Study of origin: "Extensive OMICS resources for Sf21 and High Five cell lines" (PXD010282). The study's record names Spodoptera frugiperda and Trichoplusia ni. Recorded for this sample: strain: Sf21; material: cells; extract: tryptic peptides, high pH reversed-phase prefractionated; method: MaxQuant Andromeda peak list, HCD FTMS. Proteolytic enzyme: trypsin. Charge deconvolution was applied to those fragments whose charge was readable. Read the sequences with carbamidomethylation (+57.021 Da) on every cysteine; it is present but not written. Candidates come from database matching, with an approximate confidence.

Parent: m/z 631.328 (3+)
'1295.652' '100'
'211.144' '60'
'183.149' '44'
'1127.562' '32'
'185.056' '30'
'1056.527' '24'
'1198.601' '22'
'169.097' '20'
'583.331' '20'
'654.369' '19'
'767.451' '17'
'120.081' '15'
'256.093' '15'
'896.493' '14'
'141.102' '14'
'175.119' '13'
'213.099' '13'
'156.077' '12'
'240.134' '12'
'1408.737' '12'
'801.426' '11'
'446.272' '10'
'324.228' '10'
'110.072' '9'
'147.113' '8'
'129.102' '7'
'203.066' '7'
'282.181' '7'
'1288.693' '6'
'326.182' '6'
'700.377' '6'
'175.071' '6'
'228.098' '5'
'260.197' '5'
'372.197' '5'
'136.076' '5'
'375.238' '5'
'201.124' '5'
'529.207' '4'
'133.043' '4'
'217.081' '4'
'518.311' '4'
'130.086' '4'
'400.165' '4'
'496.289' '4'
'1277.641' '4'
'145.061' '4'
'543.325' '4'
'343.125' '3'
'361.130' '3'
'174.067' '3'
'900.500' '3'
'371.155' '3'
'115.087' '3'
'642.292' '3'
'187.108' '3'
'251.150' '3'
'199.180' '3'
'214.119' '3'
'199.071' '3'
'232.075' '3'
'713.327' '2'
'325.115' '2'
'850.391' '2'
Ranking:
* DSAPLLPAACELAHATVR (prob. 0.99)
Modified residues: only the fixed ones | Theoretical neutral mass: 1890.9622 Da | Measured neutral mass: 1890.962 Da | Order not shown by the fragments: D1-S2, A3-P4, T16-V17
Peaks accounted for:
'1295.652' '100' "y12"
'211.144' '60' "internal PL"
'183.149' '44' "internal PL-28"
'1127.562' '32' "y10"
'185.056' '30' "b2-18"
'1056.527' '24' "y9"
'1198.601' '22' "y11"
'169.097' '20' "internal AP"
'583.331' '20' "y5"
'654.369' '19' "y6"
'767.451' '17' "y7"
'120.081' '15' "n/a"
'256.093' '15' "b3-18"
'896.493' '14' "y8"
'141.102' '14' "internal AP-28"
'175.119' '13' "y1"
'213.099' '13' "n/a"
'156.077' '12' "n/a"
'240.134' '12' "internal PAA"
'1408.737' '12' "y13"
'801.426' '11' "y15-17^2+"
'446.272' '10' "y4"
'324.228' '10' "internal PLL"
'110.072' '9' "immonium H"
'147.113' '8' "n/a"
'129.102' '7' "n/a"
'203.066' '7' "b2"
'282.181' '7' "internal APL"
'1288.693' '6' "n/a"
'326.182' '6' "n/a"
'700.377' '6' "n/a"
'175.071' '6' "a2"
'228.098' '5' "n/a"
'260.197' '5' "n/a"
'372.197' '5' "n/a"
'136.076' '5' "n/a"
'375.238' '5' "y3"
'201.124' '5' "internal TV"
'529.207' '4' "internal PAACE"
'133.043' '4' "immonium C(cam)"
'217.081' '4' "n/a"
'518.311' '4' "n/a"
'130.086' '4' "n/a"
'400.165' '4' "internal PAAC"
'496.289' '4' "n/a"
'1277.641' '4' "y12-18"
'145.061' '4' "n/a"
'543.325' '4' "n/a"
'343.125' '3' "n/a"
'361.130' '3' "n/a"
'174.067' '3' "n/a"
'900.500' '3' "n/a"
'371.155' '3' "b4"
'115.087' '3' "n/a"
'642.292' '3' "internal PAACEL"
'187.108' '3' "n/a"
'251.150' '3' "n/a"
'199.180' '3' "n/a"
'214.119' '3' "n/a"
'199.071' '3' "n/a"
'232.075' '3' "internal AC"
'713.327' '2' "n/a"
'325.115' '2' "n/a"
'850.391' '2' "n/a"